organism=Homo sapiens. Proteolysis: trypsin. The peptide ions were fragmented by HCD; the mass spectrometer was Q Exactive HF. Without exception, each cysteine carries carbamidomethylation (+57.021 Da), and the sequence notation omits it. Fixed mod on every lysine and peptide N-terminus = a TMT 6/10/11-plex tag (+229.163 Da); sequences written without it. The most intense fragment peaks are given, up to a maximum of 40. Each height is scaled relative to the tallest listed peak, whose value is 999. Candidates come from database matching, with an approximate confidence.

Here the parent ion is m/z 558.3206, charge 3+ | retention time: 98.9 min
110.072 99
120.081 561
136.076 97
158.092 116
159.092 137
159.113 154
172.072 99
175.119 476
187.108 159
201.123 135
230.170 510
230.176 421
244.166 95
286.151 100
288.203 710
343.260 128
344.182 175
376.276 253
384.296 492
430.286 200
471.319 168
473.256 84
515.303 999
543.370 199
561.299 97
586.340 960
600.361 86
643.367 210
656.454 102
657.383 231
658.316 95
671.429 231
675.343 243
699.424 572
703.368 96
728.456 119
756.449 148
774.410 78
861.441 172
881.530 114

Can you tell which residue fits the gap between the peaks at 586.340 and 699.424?
With a residue mass of 113.084, leucine or isoleucine (L/I) matches the gap of 113.084.

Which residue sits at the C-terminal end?
Arginine (R).

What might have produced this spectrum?
LGDAILSVNGTDLR (0.99)

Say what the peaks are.
515.303 b(3), 586.340 b(4), 288.203 y(2), 699.424 b(5), 230.170 whole tag, 175.119 y(1), 675.343 y(6), 671.429 a(5), 861.441 y(8), 187.108 internal-SV, 159.113 internal-SV-CO, 201.123 internal-LS, 158.092 y(1)-NH3, 881.530 b(7)-H2O, 172.072 internal-NG, 561.299 y(5), 658.316 y(6)-NH3, 774.410 y(7)

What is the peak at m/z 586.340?
m/z 586.340 is labelled b(4), which refers to the first 4 residues (LGDA), charge 1+.

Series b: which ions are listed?
b3, b4 and b5.

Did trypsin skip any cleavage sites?
None.